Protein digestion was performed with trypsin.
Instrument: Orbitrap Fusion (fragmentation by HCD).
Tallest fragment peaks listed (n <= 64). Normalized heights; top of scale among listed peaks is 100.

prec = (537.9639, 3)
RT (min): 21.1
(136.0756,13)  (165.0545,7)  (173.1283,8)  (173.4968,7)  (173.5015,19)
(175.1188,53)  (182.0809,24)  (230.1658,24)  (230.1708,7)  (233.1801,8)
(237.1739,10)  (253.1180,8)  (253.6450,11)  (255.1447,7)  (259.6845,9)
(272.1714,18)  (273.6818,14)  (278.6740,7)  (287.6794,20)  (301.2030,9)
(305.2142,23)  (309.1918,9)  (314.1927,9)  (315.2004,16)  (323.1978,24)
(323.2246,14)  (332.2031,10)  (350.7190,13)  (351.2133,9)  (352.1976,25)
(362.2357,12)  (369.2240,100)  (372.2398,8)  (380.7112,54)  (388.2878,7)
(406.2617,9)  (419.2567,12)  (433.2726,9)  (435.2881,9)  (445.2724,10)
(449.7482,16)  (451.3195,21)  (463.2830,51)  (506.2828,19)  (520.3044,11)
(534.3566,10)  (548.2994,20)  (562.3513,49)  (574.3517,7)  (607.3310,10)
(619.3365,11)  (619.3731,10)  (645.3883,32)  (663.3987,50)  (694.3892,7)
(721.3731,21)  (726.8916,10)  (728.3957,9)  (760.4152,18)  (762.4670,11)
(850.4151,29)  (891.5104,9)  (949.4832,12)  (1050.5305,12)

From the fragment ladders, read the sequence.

Taking the precursor at m/z 537.9639 with its charge of 3+, we get a neutral mass of 1610.870 Da.

y ladder from the C-terminus, baseline water + proton = 19.018:
y1 175.1188: +156.1010 = R
y2 272.1714: +97.0526 = P
y3 369.2240: +97.0526 = P
y4 506.2828: +137.0588 = H
y5 607.3310: +101.0482 = T
y6 721.3731: +114.0421 = N
y7 850.4151: +129.0420 = E
y8 949.4832: +99.0681 = V
y9 1050.5305: +101.0473 = T
Subtracting the last y ion from MH+: 561.35 = a gap consistent with R + T, after taking off the terminal +304.21

b series, N-terminal residue first, counted from a proton (1.007):
b1 362.2357: +361.2284 = G with the terminal +304.21
b2 463.2830: +101.0473 = T
b3 562.3513: +99.0683 = V
b4 663.3987: +101.0474 = T
b5 762.4670: +99.0683 = V
b6 891.5104: +129.0434 = E

The matched peptide reads (tmtpro)-GTVTVENTHPPR and has a calculated mass of 1610.870 Da.

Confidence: 0.99
Peak assignments:
  175.1188 y1+
  272.1714 y2+
  369.2240 y3+
  506.2828 y4+
  253.6450 y4++
  607.3310 y5+
  721.3731 y6+
  850.4151 y7+
  949.4832 y8+
  1050.5305 y9+
  362.2357 b1+
  463.2830 b2+
  562.3513 b3+
  663.3987 b4+
  762.4670 b5+
  891.5104 b6+
  255.1447 y2-NH3+
  351.2133 y3-H2O+
  352.1976 y3-NH3+
  445.2724 b2-H2O+
  645.3883 b4-H2O+
  435.2881 a2+
  534.3566 a3+
  305.2142 intact tag